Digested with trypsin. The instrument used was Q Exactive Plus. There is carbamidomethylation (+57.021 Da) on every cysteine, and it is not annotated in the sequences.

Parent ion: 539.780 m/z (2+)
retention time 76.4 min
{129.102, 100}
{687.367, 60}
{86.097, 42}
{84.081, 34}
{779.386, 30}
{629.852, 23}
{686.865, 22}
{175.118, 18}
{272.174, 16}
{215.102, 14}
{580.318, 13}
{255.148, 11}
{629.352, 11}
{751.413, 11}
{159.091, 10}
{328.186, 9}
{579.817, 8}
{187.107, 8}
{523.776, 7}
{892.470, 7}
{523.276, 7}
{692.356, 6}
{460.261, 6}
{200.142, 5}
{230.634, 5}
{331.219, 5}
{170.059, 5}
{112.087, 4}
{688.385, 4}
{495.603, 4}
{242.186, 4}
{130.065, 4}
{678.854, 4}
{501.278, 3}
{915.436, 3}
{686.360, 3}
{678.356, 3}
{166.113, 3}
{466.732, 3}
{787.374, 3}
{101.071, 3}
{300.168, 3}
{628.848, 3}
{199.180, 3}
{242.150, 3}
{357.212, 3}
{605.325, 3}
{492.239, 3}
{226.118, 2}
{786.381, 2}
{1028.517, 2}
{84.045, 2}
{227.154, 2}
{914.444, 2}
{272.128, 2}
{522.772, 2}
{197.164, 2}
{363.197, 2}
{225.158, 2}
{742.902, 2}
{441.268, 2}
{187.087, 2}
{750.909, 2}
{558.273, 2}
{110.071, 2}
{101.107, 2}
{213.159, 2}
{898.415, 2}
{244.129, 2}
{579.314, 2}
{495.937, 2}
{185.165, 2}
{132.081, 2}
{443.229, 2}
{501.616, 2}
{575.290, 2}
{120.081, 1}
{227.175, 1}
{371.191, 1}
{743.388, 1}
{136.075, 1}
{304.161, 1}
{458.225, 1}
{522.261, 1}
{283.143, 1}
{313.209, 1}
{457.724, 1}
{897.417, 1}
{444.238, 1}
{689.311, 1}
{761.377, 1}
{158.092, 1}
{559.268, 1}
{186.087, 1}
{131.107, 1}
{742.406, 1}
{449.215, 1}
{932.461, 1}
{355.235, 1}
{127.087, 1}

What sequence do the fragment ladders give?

The precursor ion (m/z 539.780, charge 2+) has a neutral mass of 1077.545 Da.

y ions in order from the C-terminus, measured from water plus a proton (19.018):
y1 175.118: +156.100 = R
y3 363.197: +188.079 = a gap, perhaps G + M, or S + T
y4 492.239: +129.042 = E
y5 605.325: +113.086 = L/I
y6 692.356: +87.031 = S
y7 779.386: +87.030 = S
y8 892.470: +113.084 = L/I
The whole peptide (MH+) lies 186.08 above the last y ion, matching W

Sequence with mass gaps: WLSSLE<gap 188.079>R. Each L may be isoleucine.

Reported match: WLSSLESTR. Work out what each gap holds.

188.079 = ST (calculated 188.080)
The whole peptide comes to 1077.545 Da, against 1077.545 measured.

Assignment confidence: 0.99
Interpreted peaks: 84.045 imm(E-H2O), 86.097 imm(L/I), 112.087 imm(R-NH3), 158.092 y1-NH3, 159.091 imm(W), 175.118 y1, 272.174 a2, 300.168 b2, 363.197 y3, 492.239 y4, 605.325 y5, 692.356 y6, 761.377 y7-H2O, 779.386 y7, 892.470 y8